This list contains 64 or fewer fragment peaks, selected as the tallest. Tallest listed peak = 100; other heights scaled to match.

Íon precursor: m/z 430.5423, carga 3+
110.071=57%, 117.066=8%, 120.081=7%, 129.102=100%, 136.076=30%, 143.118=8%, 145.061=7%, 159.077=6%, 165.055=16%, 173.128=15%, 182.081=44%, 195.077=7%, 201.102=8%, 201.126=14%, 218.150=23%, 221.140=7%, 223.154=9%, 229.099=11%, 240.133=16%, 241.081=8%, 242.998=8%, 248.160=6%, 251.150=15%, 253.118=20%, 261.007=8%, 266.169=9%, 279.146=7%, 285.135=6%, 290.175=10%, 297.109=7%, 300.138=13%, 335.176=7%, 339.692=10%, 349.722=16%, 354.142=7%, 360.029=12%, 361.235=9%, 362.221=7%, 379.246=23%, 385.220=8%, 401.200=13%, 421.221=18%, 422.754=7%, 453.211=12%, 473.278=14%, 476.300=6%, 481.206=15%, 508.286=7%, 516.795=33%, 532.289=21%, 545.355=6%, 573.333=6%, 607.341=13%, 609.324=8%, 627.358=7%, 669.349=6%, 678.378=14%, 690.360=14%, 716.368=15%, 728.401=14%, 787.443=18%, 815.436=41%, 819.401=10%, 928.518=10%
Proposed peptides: {"QEGGVESAFHKT": "high"}
Modified residues: none
Formula: C55H84N16O20
Calculated mass: 1288.6048 Da
Matched intensity: 17%
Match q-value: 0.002
Protein: Macrophage-capping protein (CAPG, P40121)
Residues: 117-128
Assignments:
110.071=57% = immonium H, 117.066=8% = none, 120.081=7% = immonium F, 129.102=100% = none, 136.076=30% = none, 143.118=8% = none, 145.061=7% = none, 159.077=6% = none, 165.055=16% = none, 173.128=15% = none, 182.081=44% = none, 195.077=7% = none, 201.102=8% = none, 201.126=14% = none, 218.150=23% = none, 221.140=7% = none, 223.154=9% = none, 229.099=11% = none, 240.133=16% = none, 241.081=8% = b2-NH3, 242.998=8% = none, 248.160=6% = y2, 251.150=15% = none, 253.118=20% = none, 261.007=8% = none, 266.169=9% = none, 279.146=7% = none, 285.135=6% = none, 290.175=10% = none, 297.109=7% = none, 300.138=13% = none, 335.176=7% = none, 339.692=10% = none, 349.722=16% = none, 354.142=7% = b4-H2O, 360.029=12% = none, 361.235=9% = none, 362.221=7% = none, 379.246=23% = none, 385.220=8% = y3, 401.200=13% = y7-H2O^2+, 421.221=18% = none, 422.754=7% = none, 453.211=12% = b5-H2O, 473.278=14% = none, 476.300=6% = none, 481.206=15% = none, 508.286=7% = none, 516.795=33% = none, 532.289=21% = y4, 545.355=6% = none, 573.333=6% = none, 607.341=13% = none, 609.324=8% = none, 627.358=7% = none, 669.349=6% = none, 678.378=14% = none, 690.360=14% = y6, 716.368=15% = none, 728.401=14% = none, 787.443=18% = none, 815.436=41% = none, 819.401=10% = y7, 928.518=10% = none

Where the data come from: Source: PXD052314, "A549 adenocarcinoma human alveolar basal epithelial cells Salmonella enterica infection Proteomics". Organisms in this study: Escherichia coli and Homo sapiens. Experimental condition: strain: A549; material: cells. The peptides were measured without protease digestion. Run on Orbitrap Exploris 480, fragmented with HCD.